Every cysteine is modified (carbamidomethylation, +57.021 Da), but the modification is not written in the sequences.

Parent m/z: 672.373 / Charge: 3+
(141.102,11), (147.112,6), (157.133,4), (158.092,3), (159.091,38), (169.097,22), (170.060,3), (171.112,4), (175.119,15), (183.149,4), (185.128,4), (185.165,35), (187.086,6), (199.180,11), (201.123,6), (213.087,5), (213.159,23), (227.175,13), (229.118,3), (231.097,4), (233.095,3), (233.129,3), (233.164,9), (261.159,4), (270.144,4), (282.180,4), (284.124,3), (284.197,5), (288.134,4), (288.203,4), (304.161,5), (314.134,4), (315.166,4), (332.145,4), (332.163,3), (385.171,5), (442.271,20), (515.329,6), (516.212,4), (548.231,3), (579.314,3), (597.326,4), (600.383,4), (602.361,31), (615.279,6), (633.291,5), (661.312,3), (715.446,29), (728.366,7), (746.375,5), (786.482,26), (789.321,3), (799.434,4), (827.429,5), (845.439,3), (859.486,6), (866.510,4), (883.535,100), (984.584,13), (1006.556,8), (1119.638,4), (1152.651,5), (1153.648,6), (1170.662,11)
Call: VLATETMVWTPAISNLIR
Match probability: 0.99
Close rivals: none found
PTMs: none
Formula: C91H151N23O26S
Calculated monoisotopic mass: 2014.0921 Da
Cleavages seen: 12 of 17
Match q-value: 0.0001
Source protein: Twitching motility protein (Cthe_1106, A3DEF9)
Neutral mass: 2014.097 Da
Annotation:
- 141.10: int(PA-CO)
- 157.13: int(LA-CO)
- 158.09: y1-NH3
- 159.09: immonium W
- 169.10: int(PA)
- 175.12: y1
- 185.13: int(LA)
- 185.17: a2
- 199.18: int(LI-CO)
- 201.12: int(IS)
- 213.09: int(TE-H2O)
- 213.16: b2
- 227.18: int(LI)
- 231.10: int(TE)
- 233.10: int(TM)
- 270.14: int(TPA)
- 282.18: int(PAI)
- 284.20: b3
- 288.13: int(WT)
- 288.20: y2
- 314.13: int(TET-H2O)
- 315.17: int(ISN)
- 332.15: int(TET)
- 332.16: int(TMV)
- 442.27: y8 2+
- 515.33: y4
- 597.33: b6-H2O
- 602.36: y5
- 715.45: y6
- 728.37: b7-H2O
- 746.38: b7
- 786.48: y7
- 827.43: b8-H2O
- 845.44: b8
- 866.51: y8-NH3
- 883.54: y8
- 984.58: y9
- 1152.65: y10-H2O
- 1153.65: y10-H2O isotope
- 1170.66: y10

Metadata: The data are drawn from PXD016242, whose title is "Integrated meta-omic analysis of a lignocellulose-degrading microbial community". Sample details: organism: SEM1b microbial consortium (Ruminiclostridium thermocellum, Coprothermobacter proteolyticus, Methanothermobacter thermautotrophicus and others); material: cells from culture; medium: spruce cellulose medium; time: 13 h. The peptides result from digestion with trypsin. Instrument: Q Exactive; fragmentation: HCD.